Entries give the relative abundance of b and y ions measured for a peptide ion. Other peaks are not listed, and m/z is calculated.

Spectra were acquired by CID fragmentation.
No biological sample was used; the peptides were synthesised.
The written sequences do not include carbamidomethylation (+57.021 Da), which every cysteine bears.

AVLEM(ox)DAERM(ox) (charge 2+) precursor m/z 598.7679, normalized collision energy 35
171.1128 1 b2
284.1969 6 b3
322.1544 14 y2
392.6518 3 y6++
413.2395 6 b4
451.1969 13 y3
457.1731 5 y7++
513.7151 100 y8++
516.2449 7 b9++
522.2341 8 y4
560.2748 5 b5
563.2494 4 y9++
637.2610 14 y5
675.3018 4 b6
746.3389 6 b7
784.2964 25 y6
875.3815 9 b8
913.3390 22 y7
1026.4231 13 y8
1031.4827 16 b9

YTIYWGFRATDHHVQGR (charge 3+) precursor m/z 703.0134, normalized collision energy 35
230.1373 3 y4++
265.1183 5 b2
298.6668 11 y5++
360.1990 14 y3
367.1963 35 y6++
378.2024 3 b3
424.7097 2 y7++
459.2674 20 y4
475.2336 2 y8++
510.7521 3 y9++
541.2657 4 b4
544.2716 2 b8++
579.7902 5 b9++
588.8027 6 y10++
596.3263 18 y5
630.3140 3 b10++
662.3369 14 y11++
687.8275 17 b11++
690.8476 74 y12++
727.3450 2 b5
733.3853 23 y6
756.3569 8 b12++
784.3665 69 b6
824.8864 16 b13++
848.4122 3 y7
865.4189 100 y14++
874.4206 4 b14++
921.9610 82 y15++
931.4349 3 b7
938.4499 3 b15++
949.4598 2 y8
966.9606 3 b16++
972.4848 24 y16++
1020.4969 1 y9
1087.5360 3 b8
1158.5731 2 b9
1259.6207 3 b10
1374.6477 16 b11
1511.7067 3 b12

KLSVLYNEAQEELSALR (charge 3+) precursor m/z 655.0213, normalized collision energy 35
214.6470 1 b4++
223.6397 2 y4++
242.1863 4 b2
271.1891 2 b5++
280.1818 2 y5++
288.2030 35 y2
329.2183 5 b3
344.7030 3 y6++
352.7207 3 b6++
359.2401 37 y3
409.7422 9 b7++
428.2867 15 b4
446.2722 100 y4
473.2536 21 y8++
474.2635 19 b8++
508.7722 16 y9++
509.7820 19 b9++
541.3708 30 b5
559.3562 84 y5
573.2935 17 y10++
573.8113 33 b10++
630.3149 46 y11++
638.3326 70 b11++
688.3988 60 y6
702.8539 88 b12++
704.4341 34 b6
711.8466 20 y12++
759.3959 73 b13++
768.3887 30 y13++
802.9119 43 b14++
817.4414 69 y7
818.4771 30 b7
838.4305 33 b15++
861.4388 15 y15++
894.9725 23 b16++
917.9809 31 y16++
945.5000 30 y8
947.5197 20 b8
1016.5371 8 y9
1018.5568 26 b9
1145.5797 2 y10
1146.6154 13 b10
1259.6227 2 y11
1275.6580 3 b11

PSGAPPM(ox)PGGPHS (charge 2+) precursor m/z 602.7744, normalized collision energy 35
185.0921 1 b2
242.1135 9 b3
243.1088 1 y2
313.1506 32 b4
397.1830 1 y4
410.2034 5 b5
446.7027 24 y9++
454.2045 2 y5
510.7320 5 y11++
550.2531 46 b12++
551.2573 35 y6
554.2480 5 y12++
654.2916 16 b7
698.2927 2 y7
751.3444 1 b8
795.3454 10 y8
808.3658 1 b9
865.3873 1 b10
892.3982 100 y9
963.4353 2 y10
1020.4567 7 y11
1099.4989 1 b12
1107.4888 2 y12